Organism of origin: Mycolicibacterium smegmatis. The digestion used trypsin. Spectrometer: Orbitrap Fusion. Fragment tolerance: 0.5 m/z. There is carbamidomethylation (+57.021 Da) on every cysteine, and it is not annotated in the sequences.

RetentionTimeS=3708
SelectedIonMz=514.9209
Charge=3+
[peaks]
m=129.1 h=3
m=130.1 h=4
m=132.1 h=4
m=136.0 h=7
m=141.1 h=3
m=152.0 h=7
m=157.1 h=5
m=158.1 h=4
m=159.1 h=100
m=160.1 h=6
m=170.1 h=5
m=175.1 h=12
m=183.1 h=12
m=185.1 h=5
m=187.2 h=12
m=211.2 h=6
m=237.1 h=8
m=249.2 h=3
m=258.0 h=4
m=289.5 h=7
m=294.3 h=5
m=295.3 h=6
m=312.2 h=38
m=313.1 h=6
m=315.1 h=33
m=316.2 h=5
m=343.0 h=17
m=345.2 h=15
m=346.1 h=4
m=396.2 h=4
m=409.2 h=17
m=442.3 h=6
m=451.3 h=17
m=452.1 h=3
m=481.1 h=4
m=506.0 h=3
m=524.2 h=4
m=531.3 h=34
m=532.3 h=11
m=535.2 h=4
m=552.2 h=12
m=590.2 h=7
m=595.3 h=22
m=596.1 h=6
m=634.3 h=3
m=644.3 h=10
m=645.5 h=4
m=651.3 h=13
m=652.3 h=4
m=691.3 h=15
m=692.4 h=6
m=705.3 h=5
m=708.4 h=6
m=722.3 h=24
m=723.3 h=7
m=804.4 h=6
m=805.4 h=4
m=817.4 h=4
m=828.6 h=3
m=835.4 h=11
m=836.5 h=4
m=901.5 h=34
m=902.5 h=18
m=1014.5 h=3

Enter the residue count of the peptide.
14 residues in total.

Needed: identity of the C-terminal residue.
R, that is, arginine.

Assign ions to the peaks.
  175.1 y1 +R
  409.2 y3 +SM[+15.9949]
  595.3 y4 +W
  708.4 y5 +L
  481.1 b5
  552.2 b6 +A
  651.3 b7 +V
  722.3 b8 +A
  835.4 b9 +L
  157.1 y1-H2O
  691.3 y5-NH3
  535.2 b6-NH3
  634.3 b7-NH3
  817.4 b9-H2O
  159.1 Imm-W
  596.1 y4 isotope
  652.3 b7 isotope
  692.4 y5-NH3 isotope
  723.3 b8 isotope
  836.5 b9 isotope

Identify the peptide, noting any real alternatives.
DNGGHAVALLWSM[+15.9949]R
Certainty: almost certain, 99%
Other candidates: n/a

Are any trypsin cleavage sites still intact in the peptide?
No site was missed.

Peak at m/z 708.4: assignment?
That's y5 at m/z 708.4, in other words the last 5 residues (LWSMR), charge 1+.

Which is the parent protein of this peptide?
AMP-dependent synthetase and ligase (MSMEI_5255, I7FS83), residues 252 to 265.

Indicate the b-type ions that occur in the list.
b5, b6, b7, b8 and b9.